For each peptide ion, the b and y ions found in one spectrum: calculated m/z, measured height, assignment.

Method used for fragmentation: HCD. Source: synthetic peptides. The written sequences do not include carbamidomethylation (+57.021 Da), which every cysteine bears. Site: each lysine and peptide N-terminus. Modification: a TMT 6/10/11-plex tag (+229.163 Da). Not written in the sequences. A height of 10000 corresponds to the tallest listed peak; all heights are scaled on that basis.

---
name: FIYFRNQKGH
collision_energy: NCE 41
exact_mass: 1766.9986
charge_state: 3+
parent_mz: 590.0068
mz: [156.077,377.239,490.323,653.386,213.098,570.356,800.454,812.458,478.781,696.391,639.849,558.317,698.415,285.682,406.732,1198.657,484.783,599.832,956.556,1070.599,535.803]
abundance: [10000,6201,6001,4199,2800,1300,1300,900,800,700,600,400,400,300,300,300,200,200,200,200,100]
annotation: ["y(1)","b(1)","b(2)","b(3)","y(2)","y(3)","b(4)","y(5)","b(5)^2","y(9)^2","y(8)^2","y(7)^2","y(4)","y(3)^2","y(5)^2","b(7)","y(6)^2","b(7)^2","b(5)","b(6)","b(6)^2"]

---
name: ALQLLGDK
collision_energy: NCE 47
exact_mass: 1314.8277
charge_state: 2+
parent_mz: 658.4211
mz: [301.207,542.350,376.276,414.291,548.324,655.434,661.408,491.303,774.492,768.518,940.567,825.540,902.551,1015.635]
abundance: [10000,8301,6001,5801,2300,2200,1400,700,700,500,300,200,200,200]
annotation: ["b(1)","b(3)","y(1)","b(2)","y(3)","b(4)","y(4)","y(2)","y(5)","b(5)","b(7)","b(6)","y(6)","y(7)"]

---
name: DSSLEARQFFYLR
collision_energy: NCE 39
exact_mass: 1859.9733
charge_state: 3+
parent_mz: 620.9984
mz: [175.119,632.345,519.261,550.804,761.388,705.864,758.899,873.462,745.403,598.335,345.197,558.796,494.767,787.396,432.229,451.266,832.425,288.203,843.938,988.526,515.285,671.867,715.383,1410.721]
abundance: [10000,7100,5601,5601,5200,3501,3401,3000,2600,2400,2000,2000,1899,1801,1400,1400,1200,800,700,400,300,300,300,200]
annotation: ["y(1)","b(4)","b(3)","y(8)^2","b(5)","b(10)^2","y(12)^2","y(6)","y(5)","y(4)","b(1)","b(8)^2","b(7)^2","b(11)^2","b(2)","y(3)","b(6)","y(2)","b(12)^2","b(7)","y(7)^2","y(10)^2","y(11)^2","b(10)"]